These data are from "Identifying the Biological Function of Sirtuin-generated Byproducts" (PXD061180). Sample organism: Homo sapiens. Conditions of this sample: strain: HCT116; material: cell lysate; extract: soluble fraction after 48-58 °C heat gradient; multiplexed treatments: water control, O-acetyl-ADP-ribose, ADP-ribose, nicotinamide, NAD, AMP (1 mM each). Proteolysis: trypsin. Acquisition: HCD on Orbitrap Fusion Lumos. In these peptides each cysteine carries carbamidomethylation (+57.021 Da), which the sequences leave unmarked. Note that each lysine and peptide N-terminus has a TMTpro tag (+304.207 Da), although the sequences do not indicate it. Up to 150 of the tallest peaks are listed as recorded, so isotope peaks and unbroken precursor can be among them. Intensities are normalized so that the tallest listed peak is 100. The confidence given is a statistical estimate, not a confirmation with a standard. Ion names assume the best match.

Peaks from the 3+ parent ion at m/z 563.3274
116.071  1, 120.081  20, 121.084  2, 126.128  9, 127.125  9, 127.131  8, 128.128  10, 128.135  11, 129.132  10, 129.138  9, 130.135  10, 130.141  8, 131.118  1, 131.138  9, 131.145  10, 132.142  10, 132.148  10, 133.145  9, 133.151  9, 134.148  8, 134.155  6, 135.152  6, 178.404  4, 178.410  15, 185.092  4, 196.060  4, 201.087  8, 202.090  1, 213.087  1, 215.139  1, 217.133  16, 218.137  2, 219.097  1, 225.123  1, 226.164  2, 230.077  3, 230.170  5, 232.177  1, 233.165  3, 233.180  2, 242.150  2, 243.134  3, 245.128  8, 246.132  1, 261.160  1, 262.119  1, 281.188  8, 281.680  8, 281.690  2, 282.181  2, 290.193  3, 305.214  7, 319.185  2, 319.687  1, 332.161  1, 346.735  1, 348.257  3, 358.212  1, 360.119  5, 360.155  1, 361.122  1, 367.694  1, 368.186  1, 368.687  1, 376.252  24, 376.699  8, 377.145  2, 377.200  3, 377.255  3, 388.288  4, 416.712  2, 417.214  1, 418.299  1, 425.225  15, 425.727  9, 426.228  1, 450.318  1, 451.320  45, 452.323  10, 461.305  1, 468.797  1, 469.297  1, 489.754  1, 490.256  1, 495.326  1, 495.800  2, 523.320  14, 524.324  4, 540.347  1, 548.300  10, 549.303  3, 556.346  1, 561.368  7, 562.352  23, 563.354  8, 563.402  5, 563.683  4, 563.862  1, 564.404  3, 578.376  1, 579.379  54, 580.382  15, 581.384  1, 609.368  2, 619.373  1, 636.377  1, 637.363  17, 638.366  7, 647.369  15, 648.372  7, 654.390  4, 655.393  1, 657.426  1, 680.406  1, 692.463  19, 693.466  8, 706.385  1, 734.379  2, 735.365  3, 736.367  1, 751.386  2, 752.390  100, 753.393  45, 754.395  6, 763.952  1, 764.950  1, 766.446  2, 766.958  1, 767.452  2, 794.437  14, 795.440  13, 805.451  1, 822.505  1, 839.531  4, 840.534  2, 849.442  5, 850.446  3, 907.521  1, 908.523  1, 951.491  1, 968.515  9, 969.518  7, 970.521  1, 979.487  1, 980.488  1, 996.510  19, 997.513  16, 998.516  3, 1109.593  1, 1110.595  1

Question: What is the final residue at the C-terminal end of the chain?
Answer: Residue: lysine (K).

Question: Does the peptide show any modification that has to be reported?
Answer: Negative.

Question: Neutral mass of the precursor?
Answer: 1686.960 Da, calculated as (m/z − 1.00728) × 3.

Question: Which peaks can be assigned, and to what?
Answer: 451.320: y1+ +K; 226.164: y1++; 579.379: y2+ +Q; 290.193: y2++; 692.463: y3+ +I; 346.735: y3++; 839.531: y4+ +F; 468.797: y5++ +P; 376.252: b1+ +A; 523.320: b2+ +F; 637.363: b3+ +N; 752.390: b4+ +D; 849.442: b5+ +P; 996.510: b6+ +F; 1109.593: b7+ +I; 561.368: y2-H2O+; 281.680: y2-NH3++; 822.505: y4-NH3+; 734.379: b4-H2O+; 735.365: b4-NH3+; 979.487: b6-NH3+; 348.257: a1+; 495.326: a2+; 609.368: a3+; 968.515: a6+; 185.092: int. DP-CO; 213.087: int. DP; 217.133: int. PF-CO; 230.077: int. ND; 233.165: int. FI-CO; 242.150: int. IQ; 245.128: int. PF; 261.160: int. FI; 262.119: int. FN; 358.212: int. PFI; 360.155: int. DPF; 377.145: int. FND; 120.081: imm. F; 305.214: whole tag; 126.128: reporter; 127.125: reporter; 127.131: reporter; 128.128: reporter; 128.135: reporter; 129.132: reporter; 129.138: reporter; 130.135: reporter; 130.141: reporter; 131.138: reporter; 131.145: reporter; 132.142: reporter; 132.148: reporter; 133.145: reporter; 133.151: reporter; 134.148: reporter; 134.155: reporter; 135.152: reporter; 121.084: imm. F isotope; 218.137: int. PF-CO isotope; 246.132: int. PF isotope; 282.181: y2-NH3++ isotope; 452.323: y1+ isotope; 469.297: y5++ isotope; 524.324: b2+ isotope; 580.382: y2+ isotope; 581.384: y2+ 2nd isotope; 638.366: b3+ isotope; 693.466: y3+ isotope; 736.367: b4-NH3+ isotope; 753.393: b4+ isotope; 754.395: b4+ 2nd isotope; 840.534: y4+ isotope; 850.446: b5+ isotope; 969.518: a6+ isotope; 970.521: a6+ 2nd isotope; 980.488: b6-NH3+ isotope; 997.513: b6+ isotope; 998.516: b6+ 2nd isotope; 1110.595: b7+ isotope

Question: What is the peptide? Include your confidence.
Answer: AFNDPFIQK, 99%

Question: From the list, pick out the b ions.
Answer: b1, b2, b3, b4, b5, b6 and b7.